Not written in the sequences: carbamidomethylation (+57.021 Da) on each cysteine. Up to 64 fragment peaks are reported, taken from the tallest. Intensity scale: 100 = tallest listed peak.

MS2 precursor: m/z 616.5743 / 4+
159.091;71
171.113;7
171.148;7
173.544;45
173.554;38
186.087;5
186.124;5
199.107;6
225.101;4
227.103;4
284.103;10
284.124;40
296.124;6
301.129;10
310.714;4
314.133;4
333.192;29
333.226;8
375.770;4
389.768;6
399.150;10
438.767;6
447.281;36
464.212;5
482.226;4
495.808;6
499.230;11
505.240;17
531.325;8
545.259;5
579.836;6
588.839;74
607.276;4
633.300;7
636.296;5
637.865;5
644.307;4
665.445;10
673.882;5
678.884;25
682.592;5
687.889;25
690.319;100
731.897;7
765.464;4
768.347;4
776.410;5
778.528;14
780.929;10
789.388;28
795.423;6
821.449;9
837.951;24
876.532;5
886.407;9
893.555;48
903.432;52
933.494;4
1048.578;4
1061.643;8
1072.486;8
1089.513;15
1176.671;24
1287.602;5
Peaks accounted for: y_2 +WK (333.19), y_4 +GD (505.24), y_5 +Q (633.30), y_6 +G (690.32), y_7 +V (789.39), y_8 +N (903.43), y_9 +W (1089.51), y_9++ (545.26), y_11 +PT (1287.60), y_11++ (644.31), b_6 (665.45), b_6++ (333.23), b_7 +L (778.53), b_7++ (389.77), b_8 +D (893.56), b_8++ (447.28), b_9++ +P (495.81), b_10 +A (1061.64), b_10++ (531.33), b_11 +D (1176.67), b_11++ (588.84), b_13++ +PT (687.89), b_14++ +W (780.93), b_15++ +N (837.95), y_8-NH3 (886.41), y_9-NH3 (1072.49), b_8-NH3 (876.53), b_8-NH3++ (438.77), b_11-H2O++ (579.84), b_13-H2O++ (678.88), int(PT-CO) (171.11), int(GQ) (186.09), int(PT) (199.11), int(DPA) (284.12), int(DPT-H2O) (296.12), int(WN) (301.13), int(DPT) (314.13), int(DPAD) (399.15), int(PADPT) (482.23), int(PTWN) (499.23), immonium W (159.09)
Potential peptides:
#1 KARPLVLDPADPTWNVGQGDWK	0.99
Elemental formula: C112H171N31O32
Intensity explained: 80%
Bonds covered: 13 of 21
Species: Mus musculus
Residues whose order the peaks leave open: K1-V6, P12-T13, G19-D20, W21-K22

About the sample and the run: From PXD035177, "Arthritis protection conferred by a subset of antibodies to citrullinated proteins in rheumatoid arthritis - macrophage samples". The sample was taken from Mus musculus. The sample: material: macrophage protein extract; treatment: LPS stimulation overnight; dose: 500 ng/ml LPS; extract: immunoprecipitation with biotinylated monoclonal antibody. The enzyme used for digestion was trypsin. Fragmentation by HCD; spectra measured on Orbitrap Fusion Lumos.